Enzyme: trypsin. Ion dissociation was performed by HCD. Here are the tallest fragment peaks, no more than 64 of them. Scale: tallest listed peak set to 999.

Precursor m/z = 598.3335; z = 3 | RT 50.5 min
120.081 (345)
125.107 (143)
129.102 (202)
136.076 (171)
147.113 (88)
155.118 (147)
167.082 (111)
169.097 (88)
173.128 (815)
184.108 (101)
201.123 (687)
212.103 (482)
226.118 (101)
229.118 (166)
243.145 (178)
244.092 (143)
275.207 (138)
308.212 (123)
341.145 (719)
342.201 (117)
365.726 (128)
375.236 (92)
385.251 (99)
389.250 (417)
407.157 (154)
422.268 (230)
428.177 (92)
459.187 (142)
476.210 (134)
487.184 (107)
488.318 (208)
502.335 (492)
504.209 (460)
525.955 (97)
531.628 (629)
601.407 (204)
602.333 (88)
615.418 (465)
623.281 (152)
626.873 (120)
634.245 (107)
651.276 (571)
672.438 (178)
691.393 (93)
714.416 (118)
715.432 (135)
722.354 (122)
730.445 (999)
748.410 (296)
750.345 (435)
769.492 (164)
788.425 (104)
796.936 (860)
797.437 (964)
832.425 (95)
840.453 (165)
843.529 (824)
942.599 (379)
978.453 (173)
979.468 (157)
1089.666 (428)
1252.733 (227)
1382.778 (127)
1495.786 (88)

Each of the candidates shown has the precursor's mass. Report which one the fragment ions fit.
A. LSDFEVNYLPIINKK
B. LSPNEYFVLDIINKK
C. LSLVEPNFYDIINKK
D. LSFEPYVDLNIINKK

Best fit: B
b and y ions matched to peaks: 9 for A, 19 for B, 11 for C and 9 for D.

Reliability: 99%
Fragment ions:
y1 147.113
y2 275.207
y3 389.250
y4 502.335
y5 615.418
y5++ 308.212
y6 730.445
y6++ 365.726
y7 843.529
y7++ 422.268
y8 942.599
y9 1089.666
y10 1252.733
y10++ 626.873
y11++ 691.393
y12++ 748.410
y13++ 796.936
y13+++ 531.628
y14++ 840.453
b2 201.123
y1-H2O 129.102
y13-NH3++ 788.425
a2 173.128
internal PN-CO 184.108
internal PN 212.103
internal LD 229.118
internal NK 243.145
internal NE 244.092
internal PNE 341.145
internal LDI 342.201
internal NEY 407.157
internal SPNE 428.177
internal PNEY 504.209
internal PNEYF 651.276
internal PNEYFV 750.345
Imm-F 120.081
Imm-Y 136.076
y13++ isotope 797.437
Probable second peptide in the scan: QSGPGELPDKFIIPGSPAIISIR, 4+, precursor 598.84. Ions: y3 375.236, y4 488.318, y6 672.438, y7 769.492